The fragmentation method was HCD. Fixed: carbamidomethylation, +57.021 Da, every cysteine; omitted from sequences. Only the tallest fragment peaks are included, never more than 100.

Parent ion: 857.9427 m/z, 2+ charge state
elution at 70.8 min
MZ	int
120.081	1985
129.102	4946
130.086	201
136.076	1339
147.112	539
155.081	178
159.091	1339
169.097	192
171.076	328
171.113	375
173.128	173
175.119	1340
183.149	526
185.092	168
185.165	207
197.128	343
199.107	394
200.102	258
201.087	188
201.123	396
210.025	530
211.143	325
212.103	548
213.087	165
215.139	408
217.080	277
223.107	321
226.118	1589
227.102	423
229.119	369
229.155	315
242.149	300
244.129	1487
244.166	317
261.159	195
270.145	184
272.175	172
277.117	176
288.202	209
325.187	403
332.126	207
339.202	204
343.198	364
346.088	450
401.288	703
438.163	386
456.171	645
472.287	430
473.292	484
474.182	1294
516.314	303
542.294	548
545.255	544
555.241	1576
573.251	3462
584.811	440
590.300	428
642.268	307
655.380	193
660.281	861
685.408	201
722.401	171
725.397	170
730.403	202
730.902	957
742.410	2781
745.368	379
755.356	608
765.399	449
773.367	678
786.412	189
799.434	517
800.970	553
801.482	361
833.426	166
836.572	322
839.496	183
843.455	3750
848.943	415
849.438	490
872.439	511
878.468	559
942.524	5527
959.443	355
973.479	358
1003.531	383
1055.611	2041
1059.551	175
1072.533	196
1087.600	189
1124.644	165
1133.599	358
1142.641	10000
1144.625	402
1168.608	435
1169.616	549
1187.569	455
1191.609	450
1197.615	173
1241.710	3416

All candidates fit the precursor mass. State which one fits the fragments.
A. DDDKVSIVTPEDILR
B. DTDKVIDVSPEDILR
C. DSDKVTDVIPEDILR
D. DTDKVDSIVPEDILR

DDDKVSIVTPEDILR, option A.

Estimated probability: 99%
Fragment matches:
  175.119 y1 +R
  288.202 y2 +L
  401.288 y3 +I
  516.314 y4 +D
  742.410 y6 +PE
  843.455 y7 +T
  942.524 y8 +V
  1055.611 y9 +I
  1142.641 y10 +S
  1241.710 y11 +V
  685.408 y12^2 +K
  346.088 b3 +DDD
  474.182 b4 +K
  573.251 b5 +V
  660.281 b6 +S
  773.367 b7 +I
  872.439 b8 +V
  973.479 b9 +T
  456.171 b4-18
  555.241 b5-18
  642.268 b6-18
  755.356 b7-18
  545.255 a5
  745.368 a7
  848.943 p-18^2
  849.438 p-17^2
  171.113 int. TP-28
  173.128 int. SI-28
  199.107 int. TP
  201.123 int. SI
  227.102 int. PE
  229.119 int. DI
  244.129 int. DK
  343.198 int. DKV